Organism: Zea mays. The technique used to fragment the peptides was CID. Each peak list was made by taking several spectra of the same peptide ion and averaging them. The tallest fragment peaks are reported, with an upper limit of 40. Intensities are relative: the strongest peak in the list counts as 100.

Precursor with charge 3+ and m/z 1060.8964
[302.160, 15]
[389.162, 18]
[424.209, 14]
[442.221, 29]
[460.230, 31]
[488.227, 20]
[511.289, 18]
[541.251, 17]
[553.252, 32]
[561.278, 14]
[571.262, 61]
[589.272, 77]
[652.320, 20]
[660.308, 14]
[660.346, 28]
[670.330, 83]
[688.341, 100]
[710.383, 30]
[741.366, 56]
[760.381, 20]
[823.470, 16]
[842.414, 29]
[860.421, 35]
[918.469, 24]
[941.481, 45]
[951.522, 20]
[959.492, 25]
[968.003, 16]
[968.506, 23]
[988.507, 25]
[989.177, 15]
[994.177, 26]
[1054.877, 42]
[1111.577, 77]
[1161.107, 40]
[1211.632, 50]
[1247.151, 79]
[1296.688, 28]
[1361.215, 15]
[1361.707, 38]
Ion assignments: 511.289 (y4), 710.383 (y6), 823.470 (y7), 951.522 (y8), 918.469 (y16^2+), 968.003 (y17^2+), 1111.577 (y20^2+), 1161.107 (y21^2+), 1211.632 (y22^2+), 1247.151 (y23^2+), 1296.688 (y24^2+), 1361.215 (y25^2+), 994.177 (y28^3+), 460.230 (b5), 589.272 (b6), 688.341 (b7), 860.421 (b9), 959.492 (b10), 1361.707 (y12-NH3), 442.221 (b5-H2O), 571.262 (b6-H2O), 670.330 (b7-H2O), 741.366 (b8-H2O), 842.414 (b9-H2O), 941.481 (b10-H2O), 561.278 (a6), 660.346 (a7), 1054.877 (p-H2O^3+), 389.162 (internal TGTE), 968.506 (y17^2+ isotope)
Top candidate: SLTGTEVATVTSVVQLESQDLAQIAQHVQK (probable, 90%)
Modifications: none
Monoisotopic mass: 3179.6674 Da
Matched intensity: 86%